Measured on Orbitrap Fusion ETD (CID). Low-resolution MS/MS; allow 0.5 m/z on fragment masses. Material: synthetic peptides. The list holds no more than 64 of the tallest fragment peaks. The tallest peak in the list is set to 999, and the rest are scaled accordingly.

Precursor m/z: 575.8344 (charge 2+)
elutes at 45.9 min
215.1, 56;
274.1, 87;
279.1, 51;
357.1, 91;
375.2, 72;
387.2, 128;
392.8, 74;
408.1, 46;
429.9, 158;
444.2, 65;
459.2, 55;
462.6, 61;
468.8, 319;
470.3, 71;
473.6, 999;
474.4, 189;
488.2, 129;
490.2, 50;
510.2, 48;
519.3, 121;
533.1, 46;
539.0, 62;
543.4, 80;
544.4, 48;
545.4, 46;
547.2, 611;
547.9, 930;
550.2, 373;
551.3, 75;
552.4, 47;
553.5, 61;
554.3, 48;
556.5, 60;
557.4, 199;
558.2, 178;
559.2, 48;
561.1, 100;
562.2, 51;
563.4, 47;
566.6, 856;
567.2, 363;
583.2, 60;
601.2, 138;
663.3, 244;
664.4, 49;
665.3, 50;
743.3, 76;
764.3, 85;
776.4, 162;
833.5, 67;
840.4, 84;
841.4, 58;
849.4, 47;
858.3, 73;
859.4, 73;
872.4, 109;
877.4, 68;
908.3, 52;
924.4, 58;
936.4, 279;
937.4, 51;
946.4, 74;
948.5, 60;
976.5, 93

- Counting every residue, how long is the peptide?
  9 residues in total.

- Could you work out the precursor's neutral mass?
  M = (m/z − 1.00728) × 2 = 1149.654 Da.

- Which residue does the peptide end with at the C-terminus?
  R = arginine.

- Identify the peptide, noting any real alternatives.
  LTC(cam)LLYIVR
Conf.: 99%
Other candidates: none

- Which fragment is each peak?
  215.1,b_2
274.1,y_2
357.1,b_3-H2O
375.2,b_3
387.2,y_3
468.8,y_7(2+)
488.2,b_4
519.3,y_8(2+)
550.2,y_4
551.3,y_4 M+1
566.6,precursor-H2O(2+)
583.2,b_5-H2O
601.2,b_5
663.3,y_5
664.4,y_5 M+1
764.3,b_6
776.4,y_6
849.4,a_7
877.4,b_7
936.4,y_7
937.4,y_7 M+1
948.5,a_8
976.5,b_8

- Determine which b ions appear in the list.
  b2, b3, b4, b5, b6, b7 and b8.

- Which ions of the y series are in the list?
  y2, y3, y4, y5, y6, y7 and y8.

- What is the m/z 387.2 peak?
  The peak at m/z 387.2 is assigned to y_3, which represents the last 3 residues (IVR), charge 1+.